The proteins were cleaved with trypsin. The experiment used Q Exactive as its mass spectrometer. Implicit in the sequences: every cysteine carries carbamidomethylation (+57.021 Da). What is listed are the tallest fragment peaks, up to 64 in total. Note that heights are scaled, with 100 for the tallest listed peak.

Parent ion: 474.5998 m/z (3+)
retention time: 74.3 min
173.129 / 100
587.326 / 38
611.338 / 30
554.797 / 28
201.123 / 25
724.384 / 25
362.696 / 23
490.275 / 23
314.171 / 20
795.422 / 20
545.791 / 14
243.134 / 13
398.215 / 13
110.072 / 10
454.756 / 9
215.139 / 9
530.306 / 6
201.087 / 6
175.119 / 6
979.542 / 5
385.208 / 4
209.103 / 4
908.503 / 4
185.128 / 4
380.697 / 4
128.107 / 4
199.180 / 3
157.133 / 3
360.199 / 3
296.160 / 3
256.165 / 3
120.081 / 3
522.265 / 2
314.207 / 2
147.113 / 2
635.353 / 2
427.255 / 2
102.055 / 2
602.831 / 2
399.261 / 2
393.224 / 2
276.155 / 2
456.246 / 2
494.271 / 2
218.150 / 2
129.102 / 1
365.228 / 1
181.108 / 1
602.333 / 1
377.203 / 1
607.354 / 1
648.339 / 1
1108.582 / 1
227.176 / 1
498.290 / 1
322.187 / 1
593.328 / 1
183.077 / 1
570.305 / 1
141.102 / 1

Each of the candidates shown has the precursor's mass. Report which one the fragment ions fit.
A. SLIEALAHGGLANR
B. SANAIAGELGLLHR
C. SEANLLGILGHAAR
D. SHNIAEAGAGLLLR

Choose A, SLIEALAHGGLANR. b and y ions that find a matching peak: 17 for A, 1 for B, 1 for C and 1 for D.

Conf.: near certain, 99%
Fragment ions:
102.055: imm E
110.072: imm H
157.133: int. AL-CO
173.129: a2
175.119: y1
181.108: int. AH-CO
183.077: int. EA-H2O
185.128: int. AL
199.180: int. LI-CO
201.087: int. EA
201.123: b2
209.103: int. AH
215.139: int. IE-CO
227.176: int. LI
243.134: int. IE
256.165: int. ALA
296.160: int. IEA-H2O
314.171: int. IEA
314.207: b3
322.187: int. LAH
360.199: y3
362.696: y7++
385.208: int. EALA
393.224: int. ALAH
398.215: y8++
427.255: int. LIEA
454.756: y9++
490.275: y10++
530.306: y5
545.791: y11-H2O++
554.797: y11++
570.305: y6-NH3
587.326: y6
602.333: y12-H2O++
602.831: y12-NH3++
611.338: y12++
724.384: y7
795.422: y8
908.503: y9
979.542: y10
1108.582: y11